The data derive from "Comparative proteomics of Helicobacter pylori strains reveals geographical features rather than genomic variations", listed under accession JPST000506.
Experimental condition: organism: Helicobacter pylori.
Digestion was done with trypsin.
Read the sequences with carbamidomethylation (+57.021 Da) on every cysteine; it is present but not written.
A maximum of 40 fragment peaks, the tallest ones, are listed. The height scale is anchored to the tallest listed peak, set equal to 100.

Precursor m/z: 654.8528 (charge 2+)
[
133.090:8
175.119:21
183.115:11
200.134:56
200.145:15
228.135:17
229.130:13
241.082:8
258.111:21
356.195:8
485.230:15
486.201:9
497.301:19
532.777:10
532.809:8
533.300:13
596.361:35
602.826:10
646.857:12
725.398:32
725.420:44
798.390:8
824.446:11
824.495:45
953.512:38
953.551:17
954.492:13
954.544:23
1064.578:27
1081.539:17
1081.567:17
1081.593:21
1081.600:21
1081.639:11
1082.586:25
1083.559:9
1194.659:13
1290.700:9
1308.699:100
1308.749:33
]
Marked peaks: 175.119 is y1 +R, 497.301 is y4 +GHK, 596.361 is y5 +V, 725.398 is y6 +E, 953.512 is y8 +EV, 1081.567 is y9 +Q, 1194.659 is y10 +I, 228.135 is b2 +NI, 356.195 is b3 +Q, 485.230 is b4 +E, 532.777 is y9-17^2+, 1308.699 is precursor
Interpretation: NIQEVEVGHKR (prob. 99%)
Formula: C55H93N19O18 | Calculated monoisotopic mass: 1307.6946 Da | Cleavages seen: 8 of 10 | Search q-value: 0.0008 | Source protein: Phosphoglycerate kinase (pgk, A0ABD7CDI2) | Location: 13-23 | Stretches of unproven order: G8-K10